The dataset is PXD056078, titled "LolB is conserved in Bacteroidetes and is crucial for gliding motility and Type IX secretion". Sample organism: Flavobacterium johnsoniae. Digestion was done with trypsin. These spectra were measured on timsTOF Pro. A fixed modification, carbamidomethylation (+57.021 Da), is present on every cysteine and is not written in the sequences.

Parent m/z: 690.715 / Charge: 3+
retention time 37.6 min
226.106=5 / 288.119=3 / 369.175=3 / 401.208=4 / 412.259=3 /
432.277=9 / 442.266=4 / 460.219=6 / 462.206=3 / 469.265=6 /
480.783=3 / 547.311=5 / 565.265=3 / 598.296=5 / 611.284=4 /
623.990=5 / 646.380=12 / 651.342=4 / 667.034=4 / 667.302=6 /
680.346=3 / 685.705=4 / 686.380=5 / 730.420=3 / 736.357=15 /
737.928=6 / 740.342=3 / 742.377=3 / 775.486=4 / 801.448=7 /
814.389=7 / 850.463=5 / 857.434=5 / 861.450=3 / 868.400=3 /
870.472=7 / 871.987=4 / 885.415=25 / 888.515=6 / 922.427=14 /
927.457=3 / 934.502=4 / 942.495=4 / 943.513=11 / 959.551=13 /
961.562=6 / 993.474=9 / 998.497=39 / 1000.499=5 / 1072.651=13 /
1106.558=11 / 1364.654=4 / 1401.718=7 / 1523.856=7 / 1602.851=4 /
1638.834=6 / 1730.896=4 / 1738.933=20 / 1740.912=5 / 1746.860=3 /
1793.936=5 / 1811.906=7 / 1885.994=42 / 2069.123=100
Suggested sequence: AIFHETDALIANKVDTALK (very strong)
PTMs: none | Calculated mass: 2069.1157 Da | Backbone bonds with an ion: 13 of 18 | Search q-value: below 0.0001 | Protein match: Triosephosphate isomerase (tpiA, A5FE44) | Protein positions: 100-118 | Taxon: Flavobacterium johnsoniae
Fragment assignments:
* 1885.994 = y17
* 998.497 = b9
* 885.415 = b8
* 1738.933 = y16
* 959.551 = y9
* 1072.651 = y10
* 646.380 = y6
* 943.513 = y17^2
* 432.277 = y4
* 801.448 = y15^2
* 814.389 = b7
* 469.265 = b4
* 1638.834 = b15
* 888.515 = y8
* 598.296 = b5
* 1793.936 = b17-NH3
* 547.311 = y5
* 667.034 = y18^3
* 934.502 = y17-H2O^2
* 288.119 = internal-TDA
* 861.450 = b16-H2O^2
* 412.259 = internal-LIAN